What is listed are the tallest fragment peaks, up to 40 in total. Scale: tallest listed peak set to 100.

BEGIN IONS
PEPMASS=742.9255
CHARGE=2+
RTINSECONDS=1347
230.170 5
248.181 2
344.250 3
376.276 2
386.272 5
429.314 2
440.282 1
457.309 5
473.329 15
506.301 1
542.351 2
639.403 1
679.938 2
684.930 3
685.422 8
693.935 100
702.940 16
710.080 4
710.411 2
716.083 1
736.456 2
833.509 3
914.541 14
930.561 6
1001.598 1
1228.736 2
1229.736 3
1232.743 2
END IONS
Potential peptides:
  [TMT6plex]-RAPPPPS[Phospho]PK[TMT6plex], probability 99%
Modifications: a TMT 6/10/11-plex tag on the N-terminus, phosphorylation on S7 and a TMT 6/10/11-plex tag on K9; Error: +3.1 ppm; Intensity explained: 78%; Backbone bonds with an ion: 4 of 8
Assigned peaks: 376.28 y1; 473.33 y2; 386.27 b1; 457.31 b2; 542.35 y3-H3PO4; 639.40 y4-H3PO4; 736.46 y5-H3PO4; 833.51 y6-H3PO4; 930.56 y7-H3PO4; 1001.60 y8-H3PO4; 440.28 b2-NH3; 914.54 b7-H3PO4; 506.30 b8-H3PO4++; 429.31 a2; 693.94 p-H3PO4++; 230.17 tag ion

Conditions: The sample comes from Mus musculus. Experimental condition: strain: C57BL/6J; material: quadriceps muscle; extract: TiO2 phosphopeptide enrichment (acetyl-lysine flow-through); sex: male; mixed groups: young, aged, aged + Corylin, pooled reference. Cleaved with trypsin. The data come from Orbitrap Fusion Lumos.